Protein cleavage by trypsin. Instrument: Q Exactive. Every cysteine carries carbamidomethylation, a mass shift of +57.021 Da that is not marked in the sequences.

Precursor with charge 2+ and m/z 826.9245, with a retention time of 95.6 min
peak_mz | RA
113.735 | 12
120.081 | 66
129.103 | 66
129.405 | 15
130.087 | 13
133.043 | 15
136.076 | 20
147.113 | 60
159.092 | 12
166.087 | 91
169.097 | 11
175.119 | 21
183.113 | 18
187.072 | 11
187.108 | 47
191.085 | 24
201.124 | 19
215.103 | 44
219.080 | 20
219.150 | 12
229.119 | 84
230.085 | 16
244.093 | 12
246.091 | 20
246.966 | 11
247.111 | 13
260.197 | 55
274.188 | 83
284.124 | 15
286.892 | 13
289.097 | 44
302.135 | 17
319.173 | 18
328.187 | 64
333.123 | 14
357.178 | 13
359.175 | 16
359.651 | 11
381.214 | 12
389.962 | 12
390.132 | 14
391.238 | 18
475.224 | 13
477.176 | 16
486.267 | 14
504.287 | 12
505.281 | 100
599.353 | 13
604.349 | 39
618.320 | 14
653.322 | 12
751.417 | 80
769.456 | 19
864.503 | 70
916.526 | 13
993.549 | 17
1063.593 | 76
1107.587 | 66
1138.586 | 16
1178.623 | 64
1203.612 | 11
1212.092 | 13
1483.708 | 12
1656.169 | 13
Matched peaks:
505.281: y4
229.119: b2
751.417: y6
864.503: y7
120.081: immonium F
129.103: y1-H2O
1107.587: y9
328.187: b3
1178.623: y10
147.113: y1
260.197: y2
187.108: internal-DV-CO
215.103: internal-DV
604.349: y5
191.085: internal-M[+15.9949]A-CO
219.080: internal-M[+15.9949]A
246.091: internal-NM
201.124: a2
391.238: y3
993.549: y8
359.175: internal-NML
333.123: internal-M[+15.9949]AN
357.178: internal-NEL
247.111: internal-VM[+15.9949]
130.087: y1-NH3
475.224: b4
244.093: internal-NE
First choice: LDVM[+15.9949]ANELFVNMLK
Reliability: 99%
Molecular formula: C73H121N17O22S2; Precursor mass error: +1.9 ppm; Bonds covered: 12 of 13; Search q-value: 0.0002